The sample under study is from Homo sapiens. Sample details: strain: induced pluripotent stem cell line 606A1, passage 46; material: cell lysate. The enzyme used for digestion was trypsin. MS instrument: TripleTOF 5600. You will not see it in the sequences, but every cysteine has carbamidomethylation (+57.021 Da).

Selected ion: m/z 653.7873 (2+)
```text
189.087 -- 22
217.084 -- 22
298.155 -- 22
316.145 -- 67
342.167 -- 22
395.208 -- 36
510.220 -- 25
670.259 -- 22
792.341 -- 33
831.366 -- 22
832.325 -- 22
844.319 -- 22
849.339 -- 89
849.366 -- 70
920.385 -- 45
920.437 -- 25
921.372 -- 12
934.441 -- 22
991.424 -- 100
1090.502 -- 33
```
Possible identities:
  SEVAAGGGSWDDR, highly likely, 90%
PTMs: none
Chemical formula: C53H79N17O22
Theoretical neutral mass: 1305.5586 Da
Matched intensity: 59%
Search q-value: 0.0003
Species: Homo sapiens
Matched peaks: {"792.341": "y(7)", "849.339": "y(8) +G", "920.385": "y(9) +A", "991.424": "y(10) +A", "1090.502": "y(11) +V", "217.084": "b(2) +SE", "316.145": "b(3) +V", "832.325": "y(8)-NH3", "189.087": "a(2)"}